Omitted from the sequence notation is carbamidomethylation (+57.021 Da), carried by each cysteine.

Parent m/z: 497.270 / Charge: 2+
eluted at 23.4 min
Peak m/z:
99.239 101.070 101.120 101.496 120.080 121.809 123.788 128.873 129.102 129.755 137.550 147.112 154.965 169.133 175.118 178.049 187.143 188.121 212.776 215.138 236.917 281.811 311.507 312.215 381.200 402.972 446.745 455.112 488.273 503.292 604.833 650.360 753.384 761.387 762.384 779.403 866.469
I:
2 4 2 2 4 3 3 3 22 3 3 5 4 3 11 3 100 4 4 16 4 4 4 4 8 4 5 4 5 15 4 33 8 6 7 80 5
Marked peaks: 175.118: y1 +R, 503.292: y4 +AKE, 650.360: y5 +F, 779.403: y6 +E, 446.745: y7^2 +I, 215.138: b2 +TI, 761.387: y6-18, 381.200: y6-18^2, 187.143: a2, 120.080: immonium F
Proposed peptides: {"TIEFAKER": "99%"}
Matched intensity: 69%
Bond coverage: 5 of 7
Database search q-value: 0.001
Organism: Flavobacterium johnsoniae
Residues the ladder does not order: A5-E7

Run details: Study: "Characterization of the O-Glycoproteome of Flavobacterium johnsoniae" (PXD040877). Organism(s): Flavobacterium johnsoniae UW101. Sample conditions: strain: UW101; extract: SDS-PAGE gel bands, trypsin digest. Protease: trypsin. Measurements were performed with Orbitrap Fusion Lumos as the instrument.